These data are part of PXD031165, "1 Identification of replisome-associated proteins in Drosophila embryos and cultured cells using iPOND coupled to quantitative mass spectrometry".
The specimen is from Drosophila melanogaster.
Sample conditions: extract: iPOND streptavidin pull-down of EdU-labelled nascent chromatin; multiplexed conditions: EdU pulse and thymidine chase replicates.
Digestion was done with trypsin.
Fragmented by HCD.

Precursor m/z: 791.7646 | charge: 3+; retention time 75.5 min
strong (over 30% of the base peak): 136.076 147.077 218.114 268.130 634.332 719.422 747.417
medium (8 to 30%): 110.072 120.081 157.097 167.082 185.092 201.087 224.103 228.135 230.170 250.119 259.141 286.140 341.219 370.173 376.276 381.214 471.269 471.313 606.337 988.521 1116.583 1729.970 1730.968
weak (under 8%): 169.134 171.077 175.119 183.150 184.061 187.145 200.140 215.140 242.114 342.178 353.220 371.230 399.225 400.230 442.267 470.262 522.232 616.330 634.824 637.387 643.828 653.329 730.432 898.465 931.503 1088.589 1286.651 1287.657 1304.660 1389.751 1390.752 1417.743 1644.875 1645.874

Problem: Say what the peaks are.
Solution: 147.08 y1 +Q, 218.11 y2 +A, 616.33 y6, 400.23 b4, 471.27 b5 +A, 634.33 b6 +Y, 747.42 b7 +L, 931.50 b9 +PS, 988.52 b10 +G, 1116.58 b11 +Q, 1304.66 b13 +ST, 1417.74 b14 +L, 1644.88 b16 +LN, 201.09 y2-NH3, 1286.65 b13-H2O, 643.83 b13-H2O^2, 606.34 a6, 719.42 a7, 1088.59 a11, 1389.75 a14, 157.10 int(GV), 167.08 int(PS-H2O), 185.09 int(PS), 187.15 int(TL-CO), 200.14 int(LN-CO), 215.14 int(TL), 224.10 int(PSG-H2O), 228.14 int(LN), 242.11 int(PSG), 268.13 int(PST-H2O), 286.14 int(PST), 341.22 int(LLN), 370.17 int(PSGQ), 399.23 int(LPST), 442.27 int(TLLN), 470.26 int(PSTIA), 136.08 Imm-Y, 1287.66 b13-H2O 13C, 1390.75 a14 13C, 1645.87 b16 13C

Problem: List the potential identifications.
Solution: SRGVAYLPSGQSTLLNLPSTIAQ (0.99)

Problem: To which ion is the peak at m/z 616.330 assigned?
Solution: The peak at m/z 616.330 is assigned to y6, which represents the last 6 residues (PSTIAQ), charge 1+.